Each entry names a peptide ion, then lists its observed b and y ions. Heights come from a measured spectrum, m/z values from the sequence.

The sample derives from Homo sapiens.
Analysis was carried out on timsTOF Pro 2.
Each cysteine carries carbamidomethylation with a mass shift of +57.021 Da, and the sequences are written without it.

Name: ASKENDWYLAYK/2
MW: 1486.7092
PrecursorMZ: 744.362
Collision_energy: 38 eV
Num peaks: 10
381.213 702 y3
416.214 834 b4
530.257 677 b5
657.361 999 y5
831.363 355 b7
843.440 223 y6
958.467 503 y7
1072.510 454 y8
1107.510 405 b9
1201.552 347 y9

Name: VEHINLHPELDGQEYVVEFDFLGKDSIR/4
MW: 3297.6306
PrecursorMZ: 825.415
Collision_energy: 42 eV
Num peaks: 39
366.177 419 b3
375.235 596 y3
394.735 549 y7++
422.227 486 b7++
479.261 612 b4
490.262 413 y4
535.275 481 b9++
593.304 52 b5
599.317 408 y10++
618.357 330 y5
649.330 408 b11++
663.838 586 y11++
675.378 544 y6
677.841 999 b12++
706.388 256 b6
713.372 528 y12++
741.870 575 b13++
762.906 539 y13++
788.462 544 y7
806.392 690 b14++
843.447 450 b7
844.438 633 y14++
887.923 502 b15++
908.959 298 y15++
935.531 476 y8
937.458 586 b16++
940.500 241 b8
986.992 664 b17++
1001.499 429 y17++
1050.558 680 y9
1051.513 549 b18++
1059.013 492 y18++
1115.555 429 y19++
1182.561 272 b20++
1182.627 392 b10
1197.626 267 y10
1228.603 403 y21++
1326.669 424 y11
1425.737 47 y12

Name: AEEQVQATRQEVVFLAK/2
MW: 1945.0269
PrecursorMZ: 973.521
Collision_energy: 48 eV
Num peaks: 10
218.150 999 y2
478.302 741 y4
557.257 876 b5
577.371 669 y5
756.352 906 b7
805.482 556 y7
1141.560 587 b10
1261.726 546 y11
1369.671 598 b12
1468.739 124 b13

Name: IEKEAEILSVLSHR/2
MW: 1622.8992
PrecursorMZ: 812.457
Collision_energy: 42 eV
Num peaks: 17
243.134 646 b2
371.229 460 b3
399.210 999 y3
500.271 646 b4
512.294 930 y4
571.309 460 b5
611.362 637 y5
698.394 637 y6
700.351 744 b6
811.478 509 y7
813.435 872 b7
924.562 500 y8
926.519 607 b8
1053.605 725 y9
1124.642 509 y10
1225.704 578 b11
1253.685 441 y11

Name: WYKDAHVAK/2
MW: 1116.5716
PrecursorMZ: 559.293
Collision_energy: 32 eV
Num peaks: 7
525.314 714 y5
640.341 886 y6
768.436 999 y7
801.368 571 b6
900.436 360 b7
931.500 346 y8
971.473 338 b8

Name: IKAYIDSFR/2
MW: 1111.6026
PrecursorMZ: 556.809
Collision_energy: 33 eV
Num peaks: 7
313.223 221 b3
476.287 368 b4
524.246 319 y4
637.330 429 y5
800.394 680 y6
871.431 999 y7
999.526 343 y8

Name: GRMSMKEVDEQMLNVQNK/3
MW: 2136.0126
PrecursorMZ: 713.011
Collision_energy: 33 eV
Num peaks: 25
261.156 599 y2
389.214 193 y3
410.694 655 b7++
460.228 606 b8++
488.283 806 y4
517.742 523 b9++
563.243 999 b5
582.263 517 b10++
602.326 475 y5
646.292 475 b11++
691.338 310 b6
711.812 538 b12++
715.410 448 y6
768.354 627 b13++
825.376 937 b14++
846.450 620 y7
874.910 317 b15++
919.449 165 b8
938.939 627 b16++
962.452 413 y16++
974.509 723 y8
995.961 503 b17++
1103.551 338 y9
1218.578 200 y10
1291.577 737 b11

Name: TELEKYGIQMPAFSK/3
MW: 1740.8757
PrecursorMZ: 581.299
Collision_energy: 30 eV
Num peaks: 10
549.303 500 y5
635.337 677 y11++
680.344 550 y6
699.858 974 y12++
808.402 999 y7
821.404 584 b7
934.488 212 b8
978.508 593 y9
1062.547 576 b9
1141.571 237 y10

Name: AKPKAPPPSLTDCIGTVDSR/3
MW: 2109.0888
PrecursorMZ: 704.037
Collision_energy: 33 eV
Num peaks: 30
297.192 675 b3
377.178 350 y3
394.245 827 b8++
425.287 363 b4
494.303 426 b10++
496.324 395 b5
544.827 796 b11++
577.294 623 y5
593.377 547 b6
602.340 445 b12++
634.315 999 y6
682.356 484 b13++
690.430 140 b7
710.840 547 y13++
738.898 344 b14++
747.400 770 y7
767.408 350 b15++
807.893 388 y15++
817.932 305 b16++
867.466 363 b17++
874.515 299 b9
907.430 604 y8
907.459 592 y17++
924.980 630 b18++
955.986 433 y18++
987.599 293 b10
1022.457 312 y9
1088.646 331 b11
1123.505 140 y10
1323.621 318 y12

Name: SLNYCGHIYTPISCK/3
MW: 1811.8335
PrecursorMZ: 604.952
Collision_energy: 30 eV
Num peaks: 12
559.787 389 y9++
604.312 392 y5
668.313 246 y11++
705.360 214 y6
749.844 516 y12++
806.866 999 y13++
868.423 309 y7
945.425 301 b8
981.507 222 y8
1175.588 174 y10
1209.536 198 b10
1419.673 36 b12

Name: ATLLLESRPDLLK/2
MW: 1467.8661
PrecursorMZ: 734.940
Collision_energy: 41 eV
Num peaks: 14
260.197 438 y2
286.176 719 b3
399.260 999 b4
585.361 79 y5
741.462 166 y6
828.494 570 y7
884.520 368 b8
957.536 535 y8
1070.620 622 y9
1096.600 710 b10
1183.704 456 y10
1209.684 412 b11
1296.789 158 y11
1322.768 456 b12

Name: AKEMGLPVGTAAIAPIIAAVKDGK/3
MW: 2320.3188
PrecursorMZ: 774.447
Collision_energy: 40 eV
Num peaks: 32
329.182 566 b3
447.256 773 y4
457.787 513 y9++
460.222 326 b4
506.314 679 y10++
517.244 653 b5
541.832 486 y11++
546.325 679 y5
563.800 599 b12++
617.362 266 y6
630.328 300 b6
633.893 413 y13++
655.860 626 b14++
688.399 899 y7
727.381 340 b7
760.929 599 b16++
801.483 559 y8
826.449 480 b8
846.506 893 y18++
883.471 546 b9
903.048 166 y19++
914.567 446 y9
984.518 766 b10
1011.620 999 y10
1055.555 320 b11
1061.601 659 y22++
1082.657 466 y11
1126.593 186 b12
1195.741 73 y12
1239.677 346 b13
1266.778 153 y13
1310.714 300 b14

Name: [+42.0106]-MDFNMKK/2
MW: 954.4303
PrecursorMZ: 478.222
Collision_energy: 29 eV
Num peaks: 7
275.208 325 y2
289.085 343 b2
406.248 367 y3
520.291 307 y4
667.360 391 y5
681.237 247 b5
782.387 999 y6